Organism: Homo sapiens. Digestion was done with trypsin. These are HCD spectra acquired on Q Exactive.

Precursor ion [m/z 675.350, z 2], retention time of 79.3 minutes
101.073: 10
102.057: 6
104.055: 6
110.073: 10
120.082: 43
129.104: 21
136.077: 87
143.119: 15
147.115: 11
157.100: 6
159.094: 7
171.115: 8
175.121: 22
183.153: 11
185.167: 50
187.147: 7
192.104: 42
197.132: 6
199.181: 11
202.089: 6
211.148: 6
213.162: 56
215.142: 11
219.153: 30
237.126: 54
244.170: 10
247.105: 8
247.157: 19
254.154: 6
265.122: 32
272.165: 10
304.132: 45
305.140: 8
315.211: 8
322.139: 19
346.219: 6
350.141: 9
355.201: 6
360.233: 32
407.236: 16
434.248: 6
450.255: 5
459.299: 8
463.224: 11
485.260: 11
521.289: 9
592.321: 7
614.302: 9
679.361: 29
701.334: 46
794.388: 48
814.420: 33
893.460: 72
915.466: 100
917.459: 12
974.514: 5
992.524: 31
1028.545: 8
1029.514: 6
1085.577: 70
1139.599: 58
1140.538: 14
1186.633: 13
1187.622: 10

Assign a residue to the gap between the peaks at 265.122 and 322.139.
A residue mass of 57.021, that of glycine (G), matches the observed gap of 57.017.

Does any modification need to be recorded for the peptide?
No modification to report.

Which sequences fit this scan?
YTGITLSEYFR
Conf.: 99%

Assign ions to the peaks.
175.121: y1
485.260: y3
614.302: y4
701.334: y5
814.420: y6
915.466: y7
1028.545: y8
1085.577: y9
1186.633: y10
265.122: b2
322.139: b3
304.132: b3-H2O
237.126: a2
143.119: int. GI-CO
171.115: int. GI
187.147: int. IT-CO
197.132: int. IT-H2O
215.142: int. IT
254.154: int. TGI-H2O
272.165: int. TGI
102.057: immonium E
120.082: immonium F
136.077: immonium Y

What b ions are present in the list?
b2 and b3.

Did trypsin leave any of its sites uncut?
None were missed.

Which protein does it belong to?
V-type proton ATPase catalytic subunit A (ATP6V1A, P38606), residues 328 to 338.

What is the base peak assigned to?
The peak at m/z 915.466 comes from y7, that is, the last 7 residues (TLSEYFR), charge 1+.